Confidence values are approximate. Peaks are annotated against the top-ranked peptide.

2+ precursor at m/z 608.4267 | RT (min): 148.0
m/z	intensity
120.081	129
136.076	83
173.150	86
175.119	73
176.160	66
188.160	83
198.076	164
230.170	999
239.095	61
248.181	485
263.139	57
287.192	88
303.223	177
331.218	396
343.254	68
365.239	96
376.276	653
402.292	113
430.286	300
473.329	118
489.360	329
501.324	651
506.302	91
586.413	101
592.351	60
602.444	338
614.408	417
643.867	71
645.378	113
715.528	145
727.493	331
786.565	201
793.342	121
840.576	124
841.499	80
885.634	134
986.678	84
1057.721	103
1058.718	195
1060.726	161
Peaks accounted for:
376.276,y1
489.360,y2
602.444,y3
715.528,y4
786.565,y5
885.634,y6
331.218,b1
430.286,b2
501.324,b3
614.408,b4
727.493,b5
840.576,b6
303.223,a1
402.292,a2
473.329,a3
586.413,a4
230.170,whole tag
Proposed sequence: (+229.16)-TVAILLK(+229.16)
Est. probability: 99%
Competing matches: none
PTMs: a TMT 6/10/11-plex tag on the N-terminus and a TMT 6/10/11-plex tag on K7; Precursor mass error: +1.7 ppm; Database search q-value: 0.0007; Protein match: Receptor-type tyrosine-protein phosphatase gamma (PTPRG, P23470); Position in protein: 123-129; Organism: Homo sapiens

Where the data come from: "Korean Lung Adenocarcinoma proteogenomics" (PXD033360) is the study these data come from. Species of origin: Homo sapiens. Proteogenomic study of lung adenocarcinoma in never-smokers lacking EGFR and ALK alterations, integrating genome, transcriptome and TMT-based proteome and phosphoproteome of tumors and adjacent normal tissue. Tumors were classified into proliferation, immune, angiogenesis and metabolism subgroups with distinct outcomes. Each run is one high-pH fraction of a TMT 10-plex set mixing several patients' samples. The peptides result from digestion with trypsin. Peptides were fragmented with HCD and the spectra were recorded on Q Exactive.